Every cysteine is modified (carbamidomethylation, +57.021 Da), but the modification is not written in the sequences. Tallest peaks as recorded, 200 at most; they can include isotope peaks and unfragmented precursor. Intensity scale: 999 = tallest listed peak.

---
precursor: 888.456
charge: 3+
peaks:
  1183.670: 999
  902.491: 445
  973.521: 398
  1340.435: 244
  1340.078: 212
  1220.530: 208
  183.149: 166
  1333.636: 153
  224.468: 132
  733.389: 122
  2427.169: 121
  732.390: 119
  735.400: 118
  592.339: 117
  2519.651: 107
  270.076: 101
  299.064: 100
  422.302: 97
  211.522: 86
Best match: SSSFDPNKEVELFPIAGLASAELNK
How sure: fairly confident, 90%
PTMs: none
Molecular formula: C119H187N29O40
Theoretical neutral mass: 2662.3490 Da
Intensity explained: 60%
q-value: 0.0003
Precursor neutral mass: 2662.346 Da
Residues whose order the peaks leave open: S1-E11, P14-I15, G17-L18, A19-K25
What each peak is:
592.339 → y12^2
732.390 → y7
902.491 → y9
973.521 → y10
1183.670 → y12
1220.530 → b11
1333.636 → b12

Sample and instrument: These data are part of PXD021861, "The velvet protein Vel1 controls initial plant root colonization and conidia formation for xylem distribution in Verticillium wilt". The biological source of the sample is Verticillium dahliae JR2. Digestion: trypsin. Measurements were performed with Q Exactive HF as the instrument. The software merged each recognised isotope cluster into one peak at charge 1.